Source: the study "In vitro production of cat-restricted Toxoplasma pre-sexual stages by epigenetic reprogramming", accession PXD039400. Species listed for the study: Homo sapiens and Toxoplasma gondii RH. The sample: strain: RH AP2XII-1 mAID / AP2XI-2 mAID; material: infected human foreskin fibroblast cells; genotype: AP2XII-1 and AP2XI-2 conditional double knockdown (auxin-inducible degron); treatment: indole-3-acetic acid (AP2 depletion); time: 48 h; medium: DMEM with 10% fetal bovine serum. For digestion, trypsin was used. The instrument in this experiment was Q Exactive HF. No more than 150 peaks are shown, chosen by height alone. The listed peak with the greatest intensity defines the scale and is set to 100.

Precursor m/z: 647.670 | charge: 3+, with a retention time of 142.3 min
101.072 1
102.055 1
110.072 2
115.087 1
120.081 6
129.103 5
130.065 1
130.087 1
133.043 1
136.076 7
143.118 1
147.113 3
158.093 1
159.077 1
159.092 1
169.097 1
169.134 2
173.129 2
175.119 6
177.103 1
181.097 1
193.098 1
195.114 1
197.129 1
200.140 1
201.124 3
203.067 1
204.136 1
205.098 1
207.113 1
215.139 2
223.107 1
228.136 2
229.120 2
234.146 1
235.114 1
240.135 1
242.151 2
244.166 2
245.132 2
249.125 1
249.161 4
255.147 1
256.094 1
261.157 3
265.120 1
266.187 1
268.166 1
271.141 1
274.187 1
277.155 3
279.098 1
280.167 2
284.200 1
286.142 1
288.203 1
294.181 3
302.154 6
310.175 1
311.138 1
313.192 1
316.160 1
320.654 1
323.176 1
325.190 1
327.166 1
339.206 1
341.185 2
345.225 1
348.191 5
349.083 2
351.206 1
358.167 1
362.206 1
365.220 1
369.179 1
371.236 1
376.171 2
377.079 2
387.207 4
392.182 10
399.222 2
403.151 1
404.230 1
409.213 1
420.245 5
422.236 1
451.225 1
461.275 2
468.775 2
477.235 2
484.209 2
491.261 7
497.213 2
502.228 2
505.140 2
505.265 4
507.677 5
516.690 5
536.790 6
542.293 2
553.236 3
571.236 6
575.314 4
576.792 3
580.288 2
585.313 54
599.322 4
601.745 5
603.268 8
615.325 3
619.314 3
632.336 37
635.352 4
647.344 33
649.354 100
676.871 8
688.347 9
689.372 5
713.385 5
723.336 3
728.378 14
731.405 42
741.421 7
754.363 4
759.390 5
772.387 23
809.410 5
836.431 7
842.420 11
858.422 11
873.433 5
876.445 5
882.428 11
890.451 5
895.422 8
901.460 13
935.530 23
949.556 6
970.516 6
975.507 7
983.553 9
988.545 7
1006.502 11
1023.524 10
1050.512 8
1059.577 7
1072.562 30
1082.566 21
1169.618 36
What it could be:
1. EGSLDSPPVAGSLVGNLSGGK [99%]
Modified residues: none; Molecular formula: C82H137N23O31; Calculated monoisotopic mass: 1939.9851 Da; Explained intensity: 18%; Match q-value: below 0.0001; Protein: Vacuolar protein sorting-associated protein 35 (BN1205_102760, B6KFQ5); Protein positions: 350-370
Assigned peaks:
  147.113 y1
  204.136 y2
  261.157 y3
  348.191 y4
  461.275 y5
  575.314 y6
  632.336 y7
  731.405 y8
  988.545 y11
  1059.577 y12
  676.871 y15++
  882.428 b9
  129.103 y1-H2O
  130.087 y1-NH3
  713.385 y8-H2O
  970.516 y11-H2O
  256.094 b3-H2O
  369.179 b4-H2O
  484.209 b5-H2O
  571.236 b6-H2O
  102.055 a1
  159.077 a2